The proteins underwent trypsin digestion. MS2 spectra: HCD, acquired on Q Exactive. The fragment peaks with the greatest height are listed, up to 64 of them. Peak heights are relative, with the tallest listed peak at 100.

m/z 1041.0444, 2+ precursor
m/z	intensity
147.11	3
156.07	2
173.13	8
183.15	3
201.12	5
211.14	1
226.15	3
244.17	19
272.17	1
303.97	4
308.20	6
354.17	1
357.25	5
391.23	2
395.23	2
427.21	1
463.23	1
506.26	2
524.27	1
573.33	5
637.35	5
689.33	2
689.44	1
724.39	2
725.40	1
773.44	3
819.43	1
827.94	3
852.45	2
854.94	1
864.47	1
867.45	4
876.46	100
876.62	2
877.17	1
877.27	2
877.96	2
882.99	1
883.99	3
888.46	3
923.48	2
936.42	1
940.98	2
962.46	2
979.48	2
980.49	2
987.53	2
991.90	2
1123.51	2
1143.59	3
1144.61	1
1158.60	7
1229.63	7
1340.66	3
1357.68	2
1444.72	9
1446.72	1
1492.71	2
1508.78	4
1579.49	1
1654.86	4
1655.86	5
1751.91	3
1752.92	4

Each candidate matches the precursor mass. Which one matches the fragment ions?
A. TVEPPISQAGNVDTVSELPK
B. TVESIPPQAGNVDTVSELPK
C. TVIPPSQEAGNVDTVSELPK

A fits best. Matched b and y ions by option: 25 for A, 19 for B and 15 for C.

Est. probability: 99%
Ions assigned:
147.11	y1
173.13	a2
183.15	internal-PI-CO
201.12	b2
211.14	internal-PI
226.15	y2-H2O
244.17	y2
308.20	internal-PPI
357.25	y3
395.23	internal-PPIS
427.21	b4
506.26	b5-H2O
524.27	b5
573.33	y5
637.35	b6
724.39	b7
773.44	y7
819.43	y16-NH3++
827.94	y16++
852.45	b8
867.45	y17-H2O++
876.46	y17++
888.46	y8
923.48	b9
940.98	y18++
980.49	b10
987.53	y9
1158.60	y11
1229.63	y12
1340.66	y13-NH3
1357.68	y13
1444.72	y14
1508.78	b15
1654.86	y16
1655.86	y16 isotope
1751.91	y17
1752.92	y17 isotope